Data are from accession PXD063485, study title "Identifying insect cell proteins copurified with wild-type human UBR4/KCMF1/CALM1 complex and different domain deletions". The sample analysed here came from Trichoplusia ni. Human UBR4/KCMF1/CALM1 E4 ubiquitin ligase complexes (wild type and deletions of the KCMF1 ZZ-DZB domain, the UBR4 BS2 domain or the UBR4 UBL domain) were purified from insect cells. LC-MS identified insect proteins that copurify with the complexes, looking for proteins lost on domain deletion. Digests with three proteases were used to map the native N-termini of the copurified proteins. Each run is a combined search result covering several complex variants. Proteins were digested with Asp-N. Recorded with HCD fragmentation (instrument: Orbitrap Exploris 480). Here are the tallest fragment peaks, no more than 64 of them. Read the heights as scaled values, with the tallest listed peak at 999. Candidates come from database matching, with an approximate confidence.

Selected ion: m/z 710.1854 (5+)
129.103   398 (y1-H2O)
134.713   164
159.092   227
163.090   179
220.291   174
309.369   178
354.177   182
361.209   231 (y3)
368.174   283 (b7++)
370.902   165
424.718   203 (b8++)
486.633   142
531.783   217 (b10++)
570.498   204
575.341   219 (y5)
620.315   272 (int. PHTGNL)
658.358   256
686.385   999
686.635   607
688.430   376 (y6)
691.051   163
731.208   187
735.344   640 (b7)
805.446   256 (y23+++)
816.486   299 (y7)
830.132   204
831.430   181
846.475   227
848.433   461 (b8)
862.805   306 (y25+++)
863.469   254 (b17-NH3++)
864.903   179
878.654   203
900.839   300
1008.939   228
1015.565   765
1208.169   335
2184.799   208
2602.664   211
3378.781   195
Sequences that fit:
1) DPHTGNLLLTAGIVDPKTGKTDSSLAQQLTIVDK [90%]
PTMs: none
Chemical formula: C154H260N42O53
Theoretical neutral mass: 3545.8941 Da
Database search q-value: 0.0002
Species: Trichoplusia ni
Neutral mass: 3545.891 Da